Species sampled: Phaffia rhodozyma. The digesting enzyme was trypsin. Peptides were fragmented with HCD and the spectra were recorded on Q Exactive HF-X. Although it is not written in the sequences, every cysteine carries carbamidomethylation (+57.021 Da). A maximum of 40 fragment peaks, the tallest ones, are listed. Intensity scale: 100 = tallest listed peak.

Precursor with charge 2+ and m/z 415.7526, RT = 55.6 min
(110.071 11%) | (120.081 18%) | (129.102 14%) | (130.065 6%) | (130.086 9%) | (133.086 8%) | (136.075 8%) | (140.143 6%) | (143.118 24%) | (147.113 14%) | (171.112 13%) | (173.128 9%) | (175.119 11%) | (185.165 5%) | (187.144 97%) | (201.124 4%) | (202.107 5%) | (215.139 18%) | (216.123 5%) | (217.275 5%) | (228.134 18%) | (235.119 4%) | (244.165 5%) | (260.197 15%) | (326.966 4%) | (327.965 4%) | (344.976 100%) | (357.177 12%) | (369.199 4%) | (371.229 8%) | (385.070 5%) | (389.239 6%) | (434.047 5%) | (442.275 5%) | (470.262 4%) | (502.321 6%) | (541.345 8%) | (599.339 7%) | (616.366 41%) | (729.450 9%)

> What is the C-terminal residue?
K, that is, lysine.

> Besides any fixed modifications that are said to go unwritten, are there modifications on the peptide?
No modifications to list.

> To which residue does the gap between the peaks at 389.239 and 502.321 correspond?
The separation is 113.082, consistent with leucine or isoleucine (L/I) at residue mass 113.084.

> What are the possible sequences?
1) TLNLELK - 0.99

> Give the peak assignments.
147.113 = y1 | 260.197 = y2 | 389.239 = y3 | 502.321 = y4 | 616.366 = y5 | 729.450 = y6 | 215.139 = b2 | 129.102 = y1-H2O | 130.086 = y1-NH3 | 371.229 = y3-H2O | 599.339 = y5-NH3 | 187.144 = a2 | 228.134 = internal LN | 357.177 = internal NLE | 470.262 = internal LNLE

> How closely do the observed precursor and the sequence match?
Computed m/z 415.7527, giving -0.3 ppm error.

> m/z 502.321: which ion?
The peak at m/z 502.321 is the ion y4, which here means the last 4 residues (LELK), charge 1+.

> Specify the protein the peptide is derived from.
Predicted short chain-type dehydrogenase (A0A0F7SMJ1), residues 189 to 195.

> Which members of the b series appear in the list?
b2.